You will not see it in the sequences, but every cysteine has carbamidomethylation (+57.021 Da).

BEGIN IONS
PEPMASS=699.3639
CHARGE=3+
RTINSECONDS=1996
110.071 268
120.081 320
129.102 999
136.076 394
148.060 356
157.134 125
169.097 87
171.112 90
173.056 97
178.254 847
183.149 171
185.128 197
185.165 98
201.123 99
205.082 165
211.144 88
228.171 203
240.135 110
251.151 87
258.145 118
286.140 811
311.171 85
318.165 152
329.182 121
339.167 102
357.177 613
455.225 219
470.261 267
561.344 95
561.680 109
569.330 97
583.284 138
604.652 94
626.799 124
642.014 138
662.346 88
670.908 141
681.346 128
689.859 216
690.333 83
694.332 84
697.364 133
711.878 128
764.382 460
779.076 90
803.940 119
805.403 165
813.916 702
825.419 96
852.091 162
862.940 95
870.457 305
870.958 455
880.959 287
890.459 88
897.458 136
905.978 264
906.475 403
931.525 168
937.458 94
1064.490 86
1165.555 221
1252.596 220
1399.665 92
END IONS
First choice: GDLAIVKFSPNEQNKHIGE (99%)
Formula: C92H146N26O30
Theoretical neutral mass: 2095.0698 Da
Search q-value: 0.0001
Protein: Glutamyl endopeptidase (sspA, P0C1U8)
Residues: 160-178
Taxon: Staphylococcus aureus
Measured neutral mass: 2095.070 Da
Order not shown by the fragments: G1-D2, P10-E12, N14-K15
Peak labels: 286.140 b3 | 813.916 y14^2 | 357.177 b4 | 764.382 y13^2 | 870.958 y15^2 iso1 | 906.475 y16^2 iso1 | 148.060 y1 | 120.081 imm F | 870.457 y15^2 | 880.959 b16-H2O^2 | 110.071 imm H | 470.261 b5 | 905.978 y16^2 | 1165.555 y10 | 1252.596 y11 | 455.225 y4 | 228.171 int VK | 185.128 int LA | 931.525 b9 | 205.082 y2 | 805.403 y14-NH3^2 | 318.165 y3 | 583.284 y10^2 | 642.014 y17^3 | 897.458 y16-NH3^2 | 697.364 y6 | 157.134 int LA-CO | 626.799 y11^2 | 329.182 a4 | 258.145 a3 | 339.167 b4-H2O | 569.330 b6 | 173.056 b2 | 825.419 y7 | 1399.665 y12 | 171.112 int IG | 251.151 int HI

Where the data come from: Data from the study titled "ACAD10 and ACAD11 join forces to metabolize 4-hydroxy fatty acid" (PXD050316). The sample derives from Homo sapiens. The sample: material: cell lysate affinity pull-down; extract: anti-HA pull-down. The proteins underwent Glu-C digestion. How were the spectra acquired? On Orbitrap Fusion Lumos, using HCD.